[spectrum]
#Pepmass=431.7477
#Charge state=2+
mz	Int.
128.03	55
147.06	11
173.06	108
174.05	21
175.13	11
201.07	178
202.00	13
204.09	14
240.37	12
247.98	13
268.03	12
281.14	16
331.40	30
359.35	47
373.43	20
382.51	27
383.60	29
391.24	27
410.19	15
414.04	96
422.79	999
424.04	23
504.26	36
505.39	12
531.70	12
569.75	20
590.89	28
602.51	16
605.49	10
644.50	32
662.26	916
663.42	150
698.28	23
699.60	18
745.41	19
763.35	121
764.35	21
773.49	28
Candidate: VTGTLE[+14.0157]TK
Probability correct: 90%
Chemical formula: C37H67N9O14
Precursor error: +0.1 ppm
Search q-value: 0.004
Taxon: Homo sapiens
Precursor neutral mass: 861.481 Da
Ions assigned: 422.79: p-H2O(2+), 662.26: y6, 201.07: b2, 663.42: y6+i, 763.35: y7, 173.06: a2, 359.35: b4, 504.26: y4, 391.24: y3, 698.28: b7-H2O, 764.35: y7+i, 505.39: y4+i, 147.06: y1

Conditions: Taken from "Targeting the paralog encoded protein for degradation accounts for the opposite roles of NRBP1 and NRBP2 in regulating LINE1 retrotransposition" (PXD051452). Sampled organism(s): Homo sapiens. Recorded for this sample: strain: MCF-7; material: cells; extract: immunoprecipitate, in-gel trypsin digest. Enzymatic digestion was performed using trypsin. Fragments were measured at unit resolution, so match them within 0.5 m/z.